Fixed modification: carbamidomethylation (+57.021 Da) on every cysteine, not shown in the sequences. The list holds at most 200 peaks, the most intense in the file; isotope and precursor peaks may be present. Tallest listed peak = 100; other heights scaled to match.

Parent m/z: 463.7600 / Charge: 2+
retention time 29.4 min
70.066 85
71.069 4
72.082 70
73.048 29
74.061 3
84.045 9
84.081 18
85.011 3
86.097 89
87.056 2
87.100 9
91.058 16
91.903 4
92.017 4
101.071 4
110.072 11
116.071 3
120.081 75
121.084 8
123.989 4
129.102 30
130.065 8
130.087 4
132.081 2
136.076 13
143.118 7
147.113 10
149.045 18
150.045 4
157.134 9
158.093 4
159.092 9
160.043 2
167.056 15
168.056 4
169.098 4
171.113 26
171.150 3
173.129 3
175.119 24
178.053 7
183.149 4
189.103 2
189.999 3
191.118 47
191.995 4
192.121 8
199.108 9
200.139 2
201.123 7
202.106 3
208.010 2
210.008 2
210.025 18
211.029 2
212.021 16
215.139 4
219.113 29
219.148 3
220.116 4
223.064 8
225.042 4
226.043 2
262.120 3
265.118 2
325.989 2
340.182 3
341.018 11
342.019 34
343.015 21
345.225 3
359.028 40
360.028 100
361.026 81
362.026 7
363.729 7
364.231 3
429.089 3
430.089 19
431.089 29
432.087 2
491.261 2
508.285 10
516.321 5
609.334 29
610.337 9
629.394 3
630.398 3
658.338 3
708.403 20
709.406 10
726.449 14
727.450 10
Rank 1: AFVTYGLR
Confidence: 0.98
Chemical formula: C44H67N11O11
Precursor mass error: +3.6 ppm
Matched intensity: 35%
Cleavages seen: 5 of 7
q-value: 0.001
Measured neutral mass: 925.505 Da
Ions assigned:
- Imm-V, 72.082
- Imm-T, 74.061
- Imm-L/I, 86.097
- Imm-L/I isotope, 87.100
- Imm-F, 120.081
- Imm-F isotope, 121.084
- Imm-Y, 136.076
- y1-17, 158.093
- y1, 175.119
- a2, 191.118
- a2 isotope, 192.121
- b2, 219.113
- b2 isotope, 220.116
- y3, 345.225
- y4-17, 491.261
- y4, 508.285
- y5, 609.334
- y5 isotope, 610.337
- y6, 708.403
- y6 isotope, 709.406

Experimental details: Cleavage enzyme: trypsin. Note that the data were acquired on Q Exactive HF with HCD fragmentation.